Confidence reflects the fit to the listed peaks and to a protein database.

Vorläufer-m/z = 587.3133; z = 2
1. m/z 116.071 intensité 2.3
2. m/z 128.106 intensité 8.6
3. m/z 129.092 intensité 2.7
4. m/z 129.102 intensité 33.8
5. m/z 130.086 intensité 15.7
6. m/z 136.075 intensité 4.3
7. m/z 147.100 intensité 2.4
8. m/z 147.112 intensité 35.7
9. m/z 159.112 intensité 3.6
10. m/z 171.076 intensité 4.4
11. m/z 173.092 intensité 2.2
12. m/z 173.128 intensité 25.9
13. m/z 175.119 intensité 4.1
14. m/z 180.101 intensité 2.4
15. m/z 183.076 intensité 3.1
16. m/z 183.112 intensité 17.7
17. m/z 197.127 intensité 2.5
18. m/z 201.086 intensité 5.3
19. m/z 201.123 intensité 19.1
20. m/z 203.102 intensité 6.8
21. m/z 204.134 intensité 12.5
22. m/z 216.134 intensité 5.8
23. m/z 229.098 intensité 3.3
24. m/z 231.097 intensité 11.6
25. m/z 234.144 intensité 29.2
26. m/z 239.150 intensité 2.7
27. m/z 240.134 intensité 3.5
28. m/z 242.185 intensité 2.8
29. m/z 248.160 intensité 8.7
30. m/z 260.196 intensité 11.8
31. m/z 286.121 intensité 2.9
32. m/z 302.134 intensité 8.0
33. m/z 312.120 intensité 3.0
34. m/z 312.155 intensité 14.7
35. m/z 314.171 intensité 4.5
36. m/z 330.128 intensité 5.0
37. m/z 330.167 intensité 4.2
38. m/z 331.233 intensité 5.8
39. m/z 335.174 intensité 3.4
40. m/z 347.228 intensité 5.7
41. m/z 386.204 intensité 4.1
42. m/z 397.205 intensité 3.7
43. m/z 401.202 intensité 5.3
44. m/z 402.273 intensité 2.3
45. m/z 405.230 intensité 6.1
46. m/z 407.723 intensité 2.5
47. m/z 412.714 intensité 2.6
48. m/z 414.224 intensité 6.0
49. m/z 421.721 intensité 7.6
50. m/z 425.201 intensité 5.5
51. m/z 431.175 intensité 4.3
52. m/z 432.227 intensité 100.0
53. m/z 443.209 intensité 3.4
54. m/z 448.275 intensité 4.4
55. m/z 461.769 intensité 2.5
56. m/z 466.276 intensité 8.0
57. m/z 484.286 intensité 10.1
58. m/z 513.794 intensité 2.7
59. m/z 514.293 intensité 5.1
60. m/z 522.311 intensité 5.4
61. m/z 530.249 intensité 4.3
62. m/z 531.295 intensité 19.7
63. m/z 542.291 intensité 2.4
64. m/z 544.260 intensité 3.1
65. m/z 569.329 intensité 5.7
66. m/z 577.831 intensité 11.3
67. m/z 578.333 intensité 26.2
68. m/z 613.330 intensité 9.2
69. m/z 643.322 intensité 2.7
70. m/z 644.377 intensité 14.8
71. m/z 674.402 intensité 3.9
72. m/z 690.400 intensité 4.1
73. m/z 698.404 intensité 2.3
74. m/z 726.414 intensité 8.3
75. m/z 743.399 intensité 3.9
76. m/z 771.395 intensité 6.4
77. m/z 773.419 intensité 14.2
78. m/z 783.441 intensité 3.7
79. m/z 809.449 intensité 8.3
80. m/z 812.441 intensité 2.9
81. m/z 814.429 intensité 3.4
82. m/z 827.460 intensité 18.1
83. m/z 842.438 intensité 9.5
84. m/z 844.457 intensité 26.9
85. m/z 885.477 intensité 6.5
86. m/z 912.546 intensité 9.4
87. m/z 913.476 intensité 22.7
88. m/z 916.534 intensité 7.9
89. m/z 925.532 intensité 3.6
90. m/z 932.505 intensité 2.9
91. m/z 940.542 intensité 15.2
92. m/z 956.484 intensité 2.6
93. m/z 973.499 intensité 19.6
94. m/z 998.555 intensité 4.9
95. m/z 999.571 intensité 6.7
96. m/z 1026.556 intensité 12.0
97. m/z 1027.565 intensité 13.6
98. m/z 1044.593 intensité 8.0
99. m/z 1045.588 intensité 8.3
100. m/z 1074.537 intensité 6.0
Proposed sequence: VTEAEIVPMGK
Assignment confidence: 99%
PTMs: none; Elemental formula: C51H88N12O17S; Explained intensity: 50%; Cleavages seen: 9 of 10; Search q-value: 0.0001; Species: Homo sapiens; Neutral mass: 1172.612 Da
Fragment annotation:
- y1-18, 129.102
- y1-17, 130.086
- y1, 147.112
- internal-EA-28, 173.092
- a2, 173.128
- internal-EA-18, 183.076
- b2-18, 183.112
- internal-VP, 197.127
- internal-EA, 201.086
- b2, 201.123
- internal-TE-28, 203.102
- y2, 204.134
- internal-PM, 229.098
- internal-TE, 231.097
- internal-PMG, 286.121
- internal-TEA, 302.134
- internal-EAE-18, 312.120
- b3-18, 312.155
- internal-AEI, 314.171
- internal-EAE, 330.128
- b3, 330.167
- y3, 335.174
- b4, 401.202
- internal-TEAE, 431.175
- y4, 432.227
- internal-EAEI, 443.209
- b5, 530.249
- y5, 531.295
- b6, 643.322
- y6, 644.377
- y7, 773.419
- y8, 844.457
- y9, 973.499
Apparently also in the isolation window: RVLDELTLSK (2+, m/z 587.35): y2 234.144, y3 347.228, y4 448.275, b4 484.286, b5 613.330, y6 690.400, b6 726.414, b7 827.460, b8 940.542

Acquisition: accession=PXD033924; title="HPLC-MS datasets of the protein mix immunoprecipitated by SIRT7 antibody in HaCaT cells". The sample material stems from Homo sapiens. The sample: strain: HaCaT; material: keratinocyte cell lysate; medium: DMEM with 10% fetal bovine serum. The sample was digested using trypsin. Spectra from Orbitrap Fusion, fragmentation method HCD.